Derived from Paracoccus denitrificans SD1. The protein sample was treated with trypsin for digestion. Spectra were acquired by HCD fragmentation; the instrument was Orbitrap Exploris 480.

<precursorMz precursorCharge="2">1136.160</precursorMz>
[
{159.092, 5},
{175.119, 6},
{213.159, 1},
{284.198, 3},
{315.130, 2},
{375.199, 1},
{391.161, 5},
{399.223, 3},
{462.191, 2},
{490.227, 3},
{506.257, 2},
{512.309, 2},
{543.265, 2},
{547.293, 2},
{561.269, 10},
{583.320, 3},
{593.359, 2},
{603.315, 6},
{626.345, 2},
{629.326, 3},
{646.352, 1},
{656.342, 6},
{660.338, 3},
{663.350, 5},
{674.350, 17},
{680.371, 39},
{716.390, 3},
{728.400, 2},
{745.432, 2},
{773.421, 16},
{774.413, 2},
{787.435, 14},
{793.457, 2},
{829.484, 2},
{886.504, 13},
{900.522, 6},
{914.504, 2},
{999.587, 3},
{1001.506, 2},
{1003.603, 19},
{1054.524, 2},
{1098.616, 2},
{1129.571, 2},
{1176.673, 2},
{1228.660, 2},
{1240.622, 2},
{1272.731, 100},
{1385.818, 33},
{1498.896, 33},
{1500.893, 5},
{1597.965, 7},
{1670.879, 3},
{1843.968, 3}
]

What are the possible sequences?
LVAGFDAVILPTAPILPPPVDR - 0.99

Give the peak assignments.
175.119 is y1+, 583.320 is y5+, 680.371 is y6+, 793.457 is y7+, 1003.603 is y9+, 1272.731 is y12+, 1385.818 is y13+, 1498.896 is y14+, 1597.965 is y15+, 213.159 is b2+, 284.198 is b3+, 603.315 is b6+, 674.350 is b7+, 773.421 is b8+, 886.504 is b9+, 999.587 is b10+, 663.350 is y6-NH3+, 656.342 is b7-H2O+, 646.352 is a7+, 391.161 is internal-AGFD, 399.223 is internal-DAVI

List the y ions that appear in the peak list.
y1, y5, y6, y7, y9, y12, y13, y14 and y15.

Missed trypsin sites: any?
It has none.

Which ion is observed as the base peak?
m/z 1272.731: y12+, the last 12 residues (PTAPILPPPVDR), charge 1+.